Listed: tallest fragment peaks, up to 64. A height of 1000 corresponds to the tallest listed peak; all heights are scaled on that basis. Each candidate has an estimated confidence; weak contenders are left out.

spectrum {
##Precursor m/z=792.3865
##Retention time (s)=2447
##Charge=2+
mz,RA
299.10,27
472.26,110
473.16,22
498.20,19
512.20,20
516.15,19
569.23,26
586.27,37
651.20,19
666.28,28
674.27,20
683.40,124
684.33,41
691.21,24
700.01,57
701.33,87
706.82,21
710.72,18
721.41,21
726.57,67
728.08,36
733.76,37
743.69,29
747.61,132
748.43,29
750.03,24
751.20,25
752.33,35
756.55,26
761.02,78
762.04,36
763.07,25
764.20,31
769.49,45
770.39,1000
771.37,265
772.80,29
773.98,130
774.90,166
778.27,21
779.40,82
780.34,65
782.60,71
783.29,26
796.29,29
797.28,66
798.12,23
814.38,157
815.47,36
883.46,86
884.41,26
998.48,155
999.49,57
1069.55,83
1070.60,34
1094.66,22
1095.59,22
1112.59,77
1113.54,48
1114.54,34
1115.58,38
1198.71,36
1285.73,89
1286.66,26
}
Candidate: NALSEADLPSNPEAR, secure
Mods: none | Formula: C65H106N20O26 | Theoretical neutral mass: 1582.7587 Da | Precursor mass error: -0.2 ppm | Cleavages seen: 7 of 14 | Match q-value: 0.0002 | Measured neutral mass: 1582.758 Da | Order not fixed by the main ion series: N1-A2, A6-D7, P9-N11, P12-R15
Ion assignments: 472.26 y_4, 770.39 y_7, 883.46 y_8, 1069.55 y_10, 1198.71 y_11, 1285.73 y_12, 700.01 y_13++, 299.10 b_3, 701.33 b_7, 814.38 b_8, 1112.59 b_11, 752.33 y_7-H2O, 498.20 b_5-NH3, 683.40 b_7-H2O, 797.28 b_8-NH3, 1094.66 b_11-H2O, 998.48 y_9 or b_10, 473.16 y_4 isotope, 771.37 y_7 isotope, 798.12 b_8-NH3 isotope, 815.47 b_8 isotope, 884.41 y_8 isotope, 1070.60 y_10 isotope, 1113.54 b_11 isotope, 1286.66 y_12 isotope

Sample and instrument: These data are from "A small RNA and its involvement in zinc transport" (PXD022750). Organism: Haloferax volcanii. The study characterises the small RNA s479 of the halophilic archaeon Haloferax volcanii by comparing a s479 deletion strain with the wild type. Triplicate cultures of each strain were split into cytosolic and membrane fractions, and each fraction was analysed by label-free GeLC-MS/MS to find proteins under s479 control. The enzyme used for digestion was trypsin. The mass spectrometer used was LTQ Orbitrap Velos, with CID as the fragmentation method. Fragment masses are of low resolution, good to about 0.5 m/z.